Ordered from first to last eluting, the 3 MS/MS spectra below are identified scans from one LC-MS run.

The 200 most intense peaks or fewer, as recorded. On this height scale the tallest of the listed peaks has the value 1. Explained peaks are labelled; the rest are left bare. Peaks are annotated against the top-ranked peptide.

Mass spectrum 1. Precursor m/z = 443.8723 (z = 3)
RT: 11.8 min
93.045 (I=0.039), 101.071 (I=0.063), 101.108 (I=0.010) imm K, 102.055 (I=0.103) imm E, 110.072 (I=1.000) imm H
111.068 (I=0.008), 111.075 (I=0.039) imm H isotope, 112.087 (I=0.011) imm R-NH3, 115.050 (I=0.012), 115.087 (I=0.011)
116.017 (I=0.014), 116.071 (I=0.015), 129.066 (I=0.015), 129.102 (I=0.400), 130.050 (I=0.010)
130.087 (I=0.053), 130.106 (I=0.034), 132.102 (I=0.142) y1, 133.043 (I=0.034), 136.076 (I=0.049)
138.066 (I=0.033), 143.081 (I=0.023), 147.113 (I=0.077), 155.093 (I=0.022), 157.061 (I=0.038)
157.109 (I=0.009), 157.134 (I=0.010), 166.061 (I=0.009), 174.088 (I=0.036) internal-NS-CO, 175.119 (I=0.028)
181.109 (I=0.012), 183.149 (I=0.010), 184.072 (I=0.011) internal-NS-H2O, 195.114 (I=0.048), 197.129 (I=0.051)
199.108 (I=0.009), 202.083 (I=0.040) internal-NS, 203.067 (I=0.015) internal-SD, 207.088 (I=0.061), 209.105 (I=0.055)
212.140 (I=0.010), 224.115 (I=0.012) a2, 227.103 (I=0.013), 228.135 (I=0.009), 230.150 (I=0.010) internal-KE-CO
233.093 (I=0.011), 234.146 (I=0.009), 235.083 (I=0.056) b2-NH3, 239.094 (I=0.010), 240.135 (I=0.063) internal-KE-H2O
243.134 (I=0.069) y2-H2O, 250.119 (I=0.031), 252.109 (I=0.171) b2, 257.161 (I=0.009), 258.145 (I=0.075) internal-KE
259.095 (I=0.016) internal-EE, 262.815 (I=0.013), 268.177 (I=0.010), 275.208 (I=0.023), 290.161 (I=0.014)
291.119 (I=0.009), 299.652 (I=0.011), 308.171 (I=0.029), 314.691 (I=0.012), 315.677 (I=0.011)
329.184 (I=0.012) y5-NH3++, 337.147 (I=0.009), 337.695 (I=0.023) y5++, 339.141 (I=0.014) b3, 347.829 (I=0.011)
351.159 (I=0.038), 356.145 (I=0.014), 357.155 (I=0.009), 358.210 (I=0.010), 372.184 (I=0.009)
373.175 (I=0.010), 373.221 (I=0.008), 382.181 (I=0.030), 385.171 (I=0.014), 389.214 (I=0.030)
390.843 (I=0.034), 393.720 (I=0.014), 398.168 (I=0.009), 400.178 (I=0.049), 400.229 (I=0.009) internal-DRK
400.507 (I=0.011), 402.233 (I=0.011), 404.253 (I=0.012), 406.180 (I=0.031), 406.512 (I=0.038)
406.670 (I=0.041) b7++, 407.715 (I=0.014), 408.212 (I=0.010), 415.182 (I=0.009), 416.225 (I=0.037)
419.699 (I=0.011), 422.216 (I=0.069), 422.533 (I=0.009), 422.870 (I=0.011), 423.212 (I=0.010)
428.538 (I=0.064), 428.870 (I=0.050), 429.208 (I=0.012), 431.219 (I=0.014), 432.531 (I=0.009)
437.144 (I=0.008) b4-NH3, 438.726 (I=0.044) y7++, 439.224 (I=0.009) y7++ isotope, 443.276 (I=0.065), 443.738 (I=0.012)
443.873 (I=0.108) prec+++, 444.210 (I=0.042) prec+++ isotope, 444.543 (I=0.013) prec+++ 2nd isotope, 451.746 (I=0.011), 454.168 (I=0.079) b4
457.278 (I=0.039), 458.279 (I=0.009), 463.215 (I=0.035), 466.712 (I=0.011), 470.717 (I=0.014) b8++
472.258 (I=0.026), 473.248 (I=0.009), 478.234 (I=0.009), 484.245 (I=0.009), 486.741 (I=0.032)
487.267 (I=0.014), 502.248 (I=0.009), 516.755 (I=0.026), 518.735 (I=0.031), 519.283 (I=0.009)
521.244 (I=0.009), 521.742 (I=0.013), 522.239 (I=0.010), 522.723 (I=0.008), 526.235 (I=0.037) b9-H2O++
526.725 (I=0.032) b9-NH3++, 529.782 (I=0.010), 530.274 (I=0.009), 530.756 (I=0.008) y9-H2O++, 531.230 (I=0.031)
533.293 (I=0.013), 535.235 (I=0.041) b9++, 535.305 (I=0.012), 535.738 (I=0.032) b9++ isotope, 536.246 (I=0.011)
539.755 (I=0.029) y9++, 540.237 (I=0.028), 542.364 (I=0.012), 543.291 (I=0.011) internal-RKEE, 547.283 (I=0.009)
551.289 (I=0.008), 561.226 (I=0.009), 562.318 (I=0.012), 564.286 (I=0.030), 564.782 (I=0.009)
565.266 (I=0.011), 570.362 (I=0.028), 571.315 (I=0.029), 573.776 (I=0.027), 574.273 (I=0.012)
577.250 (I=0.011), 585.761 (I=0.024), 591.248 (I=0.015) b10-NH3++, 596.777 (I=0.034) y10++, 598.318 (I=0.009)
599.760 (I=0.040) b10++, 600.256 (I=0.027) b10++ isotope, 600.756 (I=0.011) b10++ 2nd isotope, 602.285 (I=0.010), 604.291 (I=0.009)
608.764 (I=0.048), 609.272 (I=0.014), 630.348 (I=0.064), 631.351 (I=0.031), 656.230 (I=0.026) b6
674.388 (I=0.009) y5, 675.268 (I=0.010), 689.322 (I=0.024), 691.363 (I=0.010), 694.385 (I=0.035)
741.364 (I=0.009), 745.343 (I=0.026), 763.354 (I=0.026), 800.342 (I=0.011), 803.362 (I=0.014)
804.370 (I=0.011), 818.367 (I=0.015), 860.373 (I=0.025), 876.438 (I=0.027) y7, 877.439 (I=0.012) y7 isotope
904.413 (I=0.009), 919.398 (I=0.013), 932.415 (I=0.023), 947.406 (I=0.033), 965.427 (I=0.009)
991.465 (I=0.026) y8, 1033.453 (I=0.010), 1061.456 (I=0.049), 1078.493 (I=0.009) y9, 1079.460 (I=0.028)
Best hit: HNSDSDRKEEL
Confidence: 0.99

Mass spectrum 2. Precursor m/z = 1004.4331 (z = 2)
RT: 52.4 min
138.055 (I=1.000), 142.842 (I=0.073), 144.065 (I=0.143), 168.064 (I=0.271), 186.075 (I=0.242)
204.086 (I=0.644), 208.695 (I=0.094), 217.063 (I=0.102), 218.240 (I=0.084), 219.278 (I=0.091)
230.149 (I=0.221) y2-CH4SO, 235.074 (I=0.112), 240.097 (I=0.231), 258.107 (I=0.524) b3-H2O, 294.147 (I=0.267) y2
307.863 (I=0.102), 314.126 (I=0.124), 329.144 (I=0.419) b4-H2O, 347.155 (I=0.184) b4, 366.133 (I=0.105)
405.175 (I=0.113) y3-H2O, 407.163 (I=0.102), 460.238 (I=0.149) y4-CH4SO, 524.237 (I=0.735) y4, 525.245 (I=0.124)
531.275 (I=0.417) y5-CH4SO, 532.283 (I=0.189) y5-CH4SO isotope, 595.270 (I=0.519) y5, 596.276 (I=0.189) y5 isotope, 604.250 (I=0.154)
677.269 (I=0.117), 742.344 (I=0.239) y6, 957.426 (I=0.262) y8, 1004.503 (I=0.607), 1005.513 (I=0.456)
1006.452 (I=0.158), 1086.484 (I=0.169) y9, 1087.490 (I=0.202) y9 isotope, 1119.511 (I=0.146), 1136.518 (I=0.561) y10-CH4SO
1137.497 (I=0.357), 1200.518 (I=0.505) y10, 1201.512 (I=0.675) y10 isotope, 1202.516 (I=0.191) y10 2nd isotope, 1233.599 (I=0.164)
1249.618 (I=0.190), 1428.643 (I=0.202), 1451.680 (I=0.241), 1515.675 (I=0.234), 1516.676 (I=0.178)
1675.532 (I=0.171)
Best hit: SSTAM[Oxidation]SNINESQFATEM[Oxidation]K
Confidence: 0.90

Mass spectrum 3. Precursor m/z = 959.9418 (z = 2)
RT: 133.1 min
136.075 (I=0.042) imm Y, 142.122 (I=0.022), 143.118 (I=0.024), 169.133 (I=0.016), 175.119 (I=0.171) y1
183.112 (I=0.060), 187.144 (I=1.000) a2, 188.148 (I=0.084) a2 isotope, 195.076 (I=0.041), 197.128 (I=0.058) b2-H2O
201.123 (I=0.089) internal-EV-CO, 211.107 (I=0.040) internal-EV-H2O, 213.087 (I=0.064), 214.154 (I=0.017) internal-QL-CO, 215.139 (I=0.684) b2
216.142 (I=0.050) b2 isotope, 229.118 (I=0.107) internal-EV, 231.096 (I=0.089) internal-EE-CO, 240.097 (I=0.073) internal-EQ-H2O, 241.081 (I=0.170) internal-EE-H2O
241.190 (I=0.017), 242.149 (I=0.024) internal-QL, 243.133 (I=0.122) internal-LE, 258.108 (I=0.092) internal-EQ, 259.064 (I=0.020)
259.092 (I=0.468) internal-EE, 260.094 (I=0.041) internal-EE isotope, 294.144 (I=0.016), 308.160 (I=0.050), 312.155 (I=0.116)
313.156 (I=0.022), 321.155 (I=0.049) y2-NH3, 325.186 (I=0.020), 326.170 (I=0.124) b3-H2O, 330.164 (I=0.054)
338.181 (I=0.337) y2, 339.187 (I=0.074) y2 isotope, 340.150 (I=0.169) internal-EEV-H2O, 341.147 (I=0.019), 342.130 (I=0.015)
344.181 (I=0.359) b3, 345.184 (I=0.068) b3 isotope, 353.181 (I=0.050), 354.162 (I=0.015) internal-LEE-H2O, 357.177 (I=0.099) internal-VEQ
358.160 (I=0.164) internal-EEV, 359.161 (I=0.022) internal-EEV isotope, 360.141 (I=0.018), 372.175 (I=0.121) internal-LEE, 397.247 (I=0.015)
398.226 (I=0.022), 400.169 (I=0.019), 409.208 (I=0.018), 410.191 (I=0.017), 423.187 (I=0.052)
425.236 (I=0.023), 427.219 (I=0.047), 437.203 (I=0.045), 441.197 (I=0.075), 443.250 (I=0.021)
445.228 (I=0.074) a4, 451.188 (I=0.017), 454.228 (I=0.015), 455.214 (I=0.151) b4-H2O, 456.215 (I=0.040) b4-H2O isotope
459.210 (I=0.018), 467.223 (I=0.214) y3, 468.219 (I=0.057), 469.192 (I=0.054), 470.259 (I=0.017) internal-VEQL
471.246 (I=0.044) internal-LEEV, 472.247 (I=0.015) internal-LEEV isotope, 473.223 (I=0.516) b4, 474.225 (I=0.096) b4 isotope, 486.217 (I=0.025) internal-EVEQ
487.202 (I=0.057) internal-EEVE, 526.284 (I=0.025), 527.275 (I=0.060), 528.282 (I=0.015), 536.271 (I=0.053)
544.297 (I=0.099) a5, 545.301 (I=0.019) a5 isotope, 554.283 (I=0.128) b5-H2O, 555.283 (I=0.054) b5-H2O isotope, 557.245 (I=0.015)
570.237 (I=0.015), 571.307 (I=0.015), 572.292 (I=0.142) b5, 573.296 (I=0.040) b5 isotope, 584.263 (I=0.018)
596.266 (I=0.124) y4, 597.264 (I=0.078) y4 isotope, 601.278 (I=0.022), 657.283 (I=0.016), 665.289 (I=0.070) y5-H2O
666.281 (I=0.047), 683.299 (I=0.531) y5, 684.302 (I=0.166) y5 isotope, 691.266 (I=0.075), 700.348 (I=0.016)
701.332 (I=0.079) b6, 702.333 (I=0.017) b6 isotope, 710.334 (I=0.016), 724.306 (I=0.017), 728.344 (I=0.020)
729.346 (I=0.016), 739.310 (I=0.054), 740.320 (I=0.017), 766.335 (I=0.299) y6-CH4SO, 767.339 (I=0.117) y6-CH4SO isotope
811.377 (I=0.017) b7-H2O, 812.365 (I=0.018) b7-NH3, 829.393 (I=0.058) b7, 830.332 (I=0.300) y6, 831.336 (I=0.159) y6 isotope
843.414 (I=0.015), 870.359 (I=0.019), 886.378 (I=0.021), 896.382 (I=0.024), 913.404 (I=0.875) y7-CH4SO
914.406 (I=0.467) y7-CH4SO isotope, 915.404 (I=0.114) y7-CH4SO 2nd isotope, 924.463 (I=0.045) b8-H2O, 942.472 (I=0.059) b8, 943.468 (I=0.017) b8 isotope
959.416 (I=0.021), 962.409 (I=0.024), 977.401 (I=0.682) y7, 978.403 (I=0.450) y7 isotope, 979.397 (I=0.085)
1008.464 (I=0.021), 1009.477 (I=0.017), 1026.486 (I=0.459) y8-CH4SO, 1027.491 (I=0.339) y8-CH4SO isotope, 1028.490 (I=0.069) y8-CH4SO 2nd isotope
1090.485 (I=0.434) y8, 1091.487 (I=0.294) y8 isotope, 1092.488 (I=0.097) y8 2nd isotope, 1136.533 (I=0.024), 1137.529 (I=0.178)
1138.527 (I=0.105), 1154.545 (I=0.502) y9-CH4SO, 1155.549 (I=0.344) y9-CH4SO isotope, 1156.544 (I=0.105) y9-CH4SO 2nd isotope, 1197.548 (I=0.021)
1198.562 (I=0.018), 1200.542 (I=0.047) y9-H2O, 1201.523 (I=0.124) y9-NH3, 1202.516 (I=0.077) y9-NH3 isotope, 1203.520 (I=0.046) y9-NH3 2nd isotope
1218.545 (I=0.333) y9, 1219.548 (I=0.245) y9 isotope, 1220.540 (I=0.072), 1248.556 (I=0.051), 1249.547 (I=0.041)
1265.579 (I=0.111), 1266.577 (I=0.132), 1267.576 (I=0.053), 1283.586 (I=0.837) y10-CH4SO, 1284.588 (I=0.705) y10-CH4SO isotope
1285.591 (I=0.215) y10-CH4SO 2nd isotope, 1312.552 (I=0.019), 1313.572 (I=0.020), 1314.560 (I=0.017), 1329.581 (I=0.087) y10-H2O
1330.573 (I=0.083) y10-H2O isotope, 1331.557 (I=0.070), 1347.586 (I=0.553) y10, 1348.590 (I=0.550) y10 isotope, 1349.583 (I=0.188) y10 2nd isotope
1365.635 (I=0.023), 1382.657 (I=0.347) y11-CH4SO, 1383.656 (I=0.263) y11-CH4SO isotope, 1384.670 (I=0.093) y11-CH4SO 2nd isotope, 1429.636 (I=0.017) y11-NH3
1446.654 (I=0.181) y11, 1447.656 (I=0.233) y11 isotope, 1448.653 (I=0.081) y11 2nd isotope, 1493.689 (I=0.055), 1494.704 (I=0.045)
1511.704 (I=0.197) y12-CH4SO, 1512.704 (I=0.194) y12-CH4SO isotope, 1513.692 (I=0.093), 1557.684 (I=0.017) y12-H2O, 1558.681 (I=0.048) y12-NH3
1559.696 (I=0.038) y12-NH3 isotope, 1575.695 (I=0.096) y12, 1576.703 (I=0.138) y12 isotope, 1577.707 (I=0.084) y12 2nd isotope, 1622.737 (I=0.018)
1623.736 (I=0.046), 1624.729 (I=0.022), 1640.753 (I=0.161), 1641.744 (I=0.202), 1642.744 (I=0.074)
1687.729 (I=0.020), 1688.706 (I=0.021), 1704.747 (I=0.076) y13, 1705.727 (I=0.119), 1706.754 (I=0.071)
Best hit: TLEEVEQLFM[Oxidation]SEEYR
Confidence: 0.99

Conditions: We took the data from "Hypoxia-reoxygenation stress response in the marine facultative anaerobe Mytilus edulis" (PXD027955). Species of origin: Mytilus edulis. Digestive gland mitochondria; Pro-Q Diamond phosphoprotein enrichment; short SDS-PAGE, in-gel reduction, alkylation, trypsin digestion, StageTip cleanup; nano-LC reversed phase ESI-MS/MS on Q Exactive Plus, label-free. Sample details: material: digestive gland mitochondria; extract: phosphoprotein enrichment; treatment: hypoxia-reoxygenation (10 min anoxia, 15 min reoxygenation). Digested with trypsin.